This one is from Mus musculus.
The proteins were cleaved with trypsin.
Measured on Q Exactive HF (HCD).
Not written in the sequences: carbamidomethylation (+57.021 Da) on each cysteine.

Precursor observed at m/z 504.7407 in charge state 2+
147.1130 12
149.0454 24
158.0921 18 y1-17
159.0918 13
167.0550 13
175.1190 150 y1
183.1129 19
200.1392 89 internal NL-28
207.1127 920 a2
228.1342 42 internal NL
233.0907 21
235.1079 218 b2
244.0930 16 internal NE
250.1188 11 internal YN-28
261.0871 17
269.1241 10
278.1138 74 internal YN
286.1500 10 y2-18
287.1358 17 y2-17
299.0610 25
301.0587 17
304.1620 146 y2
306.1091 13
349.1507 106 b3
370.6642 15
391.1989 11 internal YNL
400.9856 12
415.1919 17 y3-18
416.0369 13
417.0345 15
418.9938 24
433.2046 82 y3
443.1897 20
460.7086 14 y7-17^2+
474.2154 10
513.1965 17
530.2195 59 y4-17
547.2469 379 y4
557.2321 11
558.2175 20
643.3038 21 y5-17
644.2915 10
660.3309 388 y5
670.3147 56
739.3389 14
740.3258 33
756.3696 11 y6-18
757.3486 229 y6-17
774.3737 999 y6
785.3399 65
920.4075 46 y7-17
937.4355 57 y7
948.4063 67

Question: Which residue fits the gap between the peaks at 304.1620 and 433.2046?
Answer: Measured gap 129.0426 versus residue mass 129.0426: a match to glutamate (E).

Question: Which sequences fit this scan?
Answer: AYNLNEER (prob. 99%)

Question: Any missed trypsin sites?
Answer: None present.